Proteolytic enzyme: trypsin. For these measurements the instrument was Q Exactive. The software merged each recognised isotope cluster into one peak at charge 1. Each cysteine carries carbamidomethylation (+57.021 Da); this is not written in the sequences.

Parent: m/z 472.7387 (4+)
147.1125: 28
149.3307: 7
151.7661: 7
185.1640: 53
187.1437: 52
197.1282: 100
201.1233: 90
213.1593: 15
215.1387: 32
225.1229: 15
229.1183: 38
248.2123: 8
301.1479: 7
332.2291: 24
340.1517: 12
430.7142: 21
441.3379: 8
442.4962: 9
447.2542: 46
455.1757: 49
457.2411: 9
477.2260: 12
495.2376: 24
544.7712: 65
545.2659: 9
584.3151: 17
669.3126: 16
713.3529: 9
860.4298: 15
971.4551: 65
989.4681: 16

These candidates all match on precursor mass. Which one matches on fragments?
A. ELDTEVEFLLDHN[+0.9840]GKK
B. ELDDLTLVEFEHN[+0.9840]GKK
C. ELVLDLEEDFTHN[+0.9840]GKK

B
Matched fragment ions of the b and y series: 4 for A, 10 for B and 4 for C.

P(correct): 98%
Identified fragments: 147.1125 y1 | 185.1640 int LV-CO | 201.1233 int LD-CO | 213.1593 int LV | 215.1387 a2 | 225.1229 b2-H2O | 229.1183 int LD | 301.1479 int N[+0.9840]GK | 332.2291 y3 | 340.1517 b3-H2O | 430.7142 y7²⁺ | 447.2542 y4 | 455.1757 b4-H2O | 495.2376 y8²⁺ | 544.7712 y9²⁺ | 584.3151 y5 | 669.3126 b6-H2O | 713.3529 y6 | 860.4298 y7 | 971.4551 y8-H2O | 989.4681 y8